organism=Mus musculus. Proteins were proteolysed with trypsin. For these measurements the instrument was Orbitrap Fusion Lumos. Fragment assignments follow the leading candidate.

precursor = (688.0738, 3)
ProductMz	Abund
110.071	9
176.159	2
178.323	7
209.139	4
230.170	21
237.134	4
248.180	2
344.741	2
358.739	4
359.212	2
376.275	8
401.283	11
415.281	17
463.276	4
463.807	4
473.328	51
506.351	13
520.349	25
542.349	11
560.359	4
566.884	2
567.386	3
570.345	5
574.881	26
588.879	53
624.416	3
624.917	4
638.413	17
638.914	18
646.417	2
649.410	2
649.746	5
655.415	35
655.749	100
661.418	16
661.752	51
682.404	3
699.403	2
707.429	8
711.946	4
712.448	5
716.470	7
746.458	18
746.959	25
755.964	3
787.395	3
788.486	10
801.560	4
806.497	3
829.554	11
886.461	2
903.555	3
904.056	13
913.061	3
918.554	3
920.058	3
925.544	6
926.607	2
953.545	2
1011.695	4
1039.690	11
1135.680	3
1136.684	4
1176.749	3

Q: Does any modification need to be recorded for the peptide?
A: Yes, the peptide carries a TMT 6/10/11-plex tag on the N-terminus, a TMT 6/10/11-plex tag on K2, phosphorylation on S9 and a TMT 6/10/11-plex tag on K11.

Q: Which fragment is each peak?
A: 588.879 -> b6 2+ | 473.328 -> y2 | 655.415 -> p-H3PO4 3+ | 746.959 -> b9-H3PO4 2+ isotope | 520.349 -> b5 2+ | 230.170 -> whole tag | 638.914 -> b7 2+ isotope | 746.458 -> b9-H3PO4 2+ | 415.281 -> b3 2+ | 638.413 -> b7 2+ | 542.349 -> y3-H3PO4 | 829.554 -> b3 | 1039.690 -> b5 | 788.486 -> y5-H3PO4 | 110.071 -> imm(H) | 376.275 -> y1 | 716.470 -> b2 | 925.544 -> y6-H3PO4 | 712.448 -> b8 2+ isotope | 1011.695 -> a5 | 237.134 -> int. HV | 463.807 -> b4 2+ | 711.946 -> b8 2+ | 801.560 -> a3 | 209.139 -> int. HV-CO | 358.739 -> b2 2+ | 463.276 -> y6-H3PO4 2+ | 1136.684 -> y8-H3PO4 isotope | 1135.680 -> y8-H3PO4 | 1176.749 -> b6 | 682.404 -> p-NH3 3+ | 787.395 -> y4 | 359.212 -> b1 | 886.461 -> y5 | 926.607 -> b4

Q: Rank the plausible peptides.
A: [TMT6plex]-EK[TMT6plex]IPLHVFS[Phospho]PK[TMT6plex]
Chance of being right: 99%

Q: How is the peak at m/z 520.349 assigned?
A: The ion b5 2+ accounts for m/z 520.349: the first 5 residues (EKIPL), charge 2+.